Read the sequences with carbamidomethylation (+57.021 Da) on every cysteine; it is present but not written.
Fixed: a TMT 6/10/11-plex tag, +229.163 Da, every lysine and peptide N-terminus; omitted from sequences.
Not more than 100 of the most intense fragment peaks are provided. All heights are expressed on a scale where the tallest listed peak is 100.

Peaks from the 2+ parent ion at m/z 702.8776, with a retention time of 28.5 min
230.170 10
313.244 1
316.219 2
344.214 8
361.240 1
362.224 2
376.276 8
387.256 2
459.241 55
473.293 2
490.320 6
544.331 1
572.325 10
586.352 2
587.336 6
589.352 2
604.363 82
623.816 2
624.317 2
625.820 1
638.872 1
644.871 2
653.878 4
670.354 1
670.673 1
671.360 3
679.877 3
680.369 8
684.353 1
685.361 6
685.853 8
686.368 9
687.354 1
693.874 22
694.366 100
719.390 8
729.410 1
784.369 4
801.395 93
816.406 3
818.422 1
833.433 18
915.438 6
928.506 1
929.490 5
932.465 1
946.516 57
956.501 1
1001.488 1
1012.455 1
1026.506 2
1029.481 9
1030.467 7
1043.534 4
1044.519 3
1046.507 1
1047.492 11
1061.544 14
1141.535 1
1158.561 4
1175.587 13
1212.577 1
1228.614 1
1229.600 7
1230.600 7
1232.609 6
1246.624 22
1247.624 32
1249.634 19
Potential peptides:
  NDLNDNNK, secure, 99%
Modifications: only the fixed ones; Monoisotopic mass: 1403.7411 Da; Error: -0.3 ppm; Explained intensity: 74%; Backbone bonds with an ion: 7 of 7; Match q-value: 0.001; Organism: Plasmodium falciparum; Order not fixed by the main ion series: none
What each peak is: precursor-NH3++ = 694.366, b5+ = 801.395, y3+ = 604.363, y6+ = 946.516, b2+ = 459.241, precursor-H2O++ = 693.874, y5+ = 833.433, y7+ = 1061.544, intact tag = 230.170, b3+ = 572.325, b4+ = 686.368, b7+ = 1029.481, y4+ = 719.390, y1+ = 376.276, b1+ = 344.214, y2+ = 490.320, b6+ = 915.438, y3-NH3+ = 587.336, y6-NH3+ = 929.490, b5-NH3+ = 784.369, y7-H2O+ = 1043.534, y5-NH3+ = 816.406, y7-NH3+ = 1044.519, y2-NH3+ = 473.293, a1+ = 316.219, y3-H2O+ = 586.352, b7-NH3+ = 1012.455, y6-H2O+ = 928.506, a7+ = 1001.488, a3+ = 544.331

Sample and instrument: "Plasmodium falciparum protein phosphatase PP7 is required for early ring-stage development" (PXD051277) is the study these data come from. Sample origin: Plasmodium falciparum 3D7. Sample conditions: strain: 3D7 DiCre PP7-HA:loxP; material: schizonts (saponin-lysed parasite pellet); medium: RPMI 1640 with Albumax II in human erythrocytes; extract: SMOAC phosphopeptide enrichment, basic reversed-phase fractionation; tmt channels: vehicle (DMSO) vs rapamycin-induced PP7 disruption, 5 each; fraction: fraction 4. Enzyme used for proteolysis: trypsin. The mass spectrometer used was Orbitrap Eclipse, with CID as the fragmentation method.